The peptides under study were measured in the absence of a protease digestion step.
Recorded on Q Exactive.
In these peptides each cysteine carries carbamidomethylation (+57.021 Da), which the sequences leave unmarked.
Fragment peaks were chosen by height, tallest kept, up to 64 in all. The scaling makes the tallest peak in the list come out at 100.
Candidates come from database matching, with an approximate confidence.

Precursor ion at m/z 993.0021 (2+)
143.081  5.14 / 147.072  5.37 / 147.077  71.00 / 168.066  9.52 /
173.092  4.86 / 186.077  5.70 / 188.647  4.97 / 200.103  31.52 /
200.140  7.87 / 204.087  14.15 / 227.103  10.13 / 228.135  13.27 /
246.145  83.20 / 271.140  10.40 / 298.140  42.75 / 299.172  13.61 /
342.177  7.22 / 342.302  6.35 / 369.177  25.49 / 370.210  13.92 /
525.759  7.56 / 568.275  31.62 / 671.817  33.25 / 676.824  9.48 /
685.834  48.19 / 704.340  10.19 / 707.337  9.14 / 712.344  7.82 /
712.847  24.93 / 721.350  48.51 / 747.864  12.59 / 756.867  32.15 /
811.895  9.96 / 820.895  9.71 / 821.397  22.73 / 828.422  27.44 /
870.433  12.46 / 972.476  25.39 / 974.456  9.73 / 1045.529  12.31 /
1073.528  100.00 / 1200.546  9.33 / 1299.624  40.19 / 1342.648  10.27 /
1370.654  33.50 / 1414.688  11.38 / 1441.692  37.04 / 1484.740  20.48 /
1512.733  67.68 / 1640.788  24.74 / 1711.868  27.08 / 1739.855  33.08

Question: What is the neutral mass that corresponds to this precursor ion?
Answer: Subtract 1.00728 from the m/z and multiply the result by 2: 1983.990 Da.

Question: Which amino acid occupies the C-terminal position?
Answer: The residue is glutamine (Q).

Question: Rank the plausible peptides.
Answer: VSNEELRGSTPEAAAQVVQ [secure]

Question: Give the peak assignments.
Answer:
143.081: internal AA
147.077: y1
200.103: internal AQ
227.103: internal PE
228.135: y2-H2O
246.145: y2
271.140: internal AAQ
298.140: internal PEA
299.172: internal AQV
342.177: internal AAAQ
369.177: internal PEAA
370.210: internal AAQV
568.275: internal PEAAAQ
676.824: b13-H2O++
685.834: b13++
712.344: b14-H2O++
721.350: b14++
747.864: b15-H2O++
756.867: b15++
811.895: b16-H2O++
820.895: b16++
828.422: b7
870.433: b17++
972.476: b9
1045.529: a10
1073.528: b10
1299.624: b12
1370.654: b13
1441.692: b14
1484.740: a15
1512.733: b15
1640.788: b16
1711.868: a17
1739.855: b17

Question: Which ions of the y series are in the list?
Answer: y1 and y2.

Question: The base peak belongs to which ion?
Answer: m/z 1073.528 = b10; the first 10 residues (VSNEELRGST), charge 1+.